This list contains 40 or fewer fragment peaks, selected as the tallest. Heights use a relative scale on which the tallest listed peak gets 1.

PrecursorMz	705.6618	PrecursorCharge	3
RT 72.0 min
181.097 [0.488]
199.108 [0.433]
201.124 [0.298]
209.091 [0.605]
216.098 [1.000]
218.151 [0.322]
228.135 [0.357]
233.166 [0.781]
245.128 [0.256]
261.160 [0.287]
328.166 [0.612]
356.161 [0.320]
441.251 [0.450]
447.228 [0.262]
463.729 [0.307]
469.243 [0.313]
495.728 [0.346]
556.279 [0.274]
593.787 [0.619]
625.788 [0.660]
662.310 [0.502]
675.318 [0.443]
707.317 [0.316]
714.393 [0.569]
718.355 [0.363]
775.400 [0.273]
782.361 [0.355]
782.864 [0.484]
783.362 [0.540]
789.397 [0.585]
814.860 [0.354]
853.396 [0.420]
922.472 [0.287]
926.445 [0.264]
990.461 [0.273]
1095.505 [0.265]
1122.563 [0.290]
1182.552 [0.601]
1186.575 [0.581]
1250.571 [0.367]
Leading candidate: EPFLSQYPYHAAM[+15.9949]AGAM[+15.9949]AK (prob. 0.90)
Formula: C95H139N23O28S2; Calculated monoisotopic mass: 2113.9601 Da; Intensity explained: 56%; Backbone bonds with an ion: 8 of 18; Source protein: Carboxylic ester hydrolase (Bmcce-7, E1CGA6); Residues the ladder does not order: E1-L4, S5-Q6, P8-Y9, M13-M17, A18-K19
Fragment annotation:
m/z 199.108: a2
m/z 201.124: y2-NH3
m/z 209.091: b2-H2O
m/z 218.151: y2
m/z 356.161: y7^2
m/z 463.729: y10-CH4SO^2
m/z 469.243: b4-H2O
m/z 495.728: y10^2
m/z 556.279: b5-H2O
m/z 593.787: y12-CH4SO^2
m/z 625.788: y12^2
m/z 675.318: y13-CH4SO^2
m/z 707.317: y13^2
m/z 718.355: y8-CH4SO
m/z 782.361: y8
m/z 782.864: y15-CH4SO^2
m/z 783.362: y15-CH4SO^2 iso1
m/z 789.397: y9-CH4SO
m/z 814.860: y15^2
m/z 853.396: y9
m/z 990.461: y10
m/z 1186.575: y12-CH4SO
m/z 1250.571: y12

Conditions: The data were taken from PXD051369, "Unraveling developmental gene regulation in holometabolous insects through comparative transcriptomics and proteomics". Sample: Bombyx mori. Recorded for this sample: material: whole animal; time: egg, freshly laid (white); stage: egg. For digestion, trypsin was used. MS2 spectra: HCD, acquired on Orbitrap Exploris 480.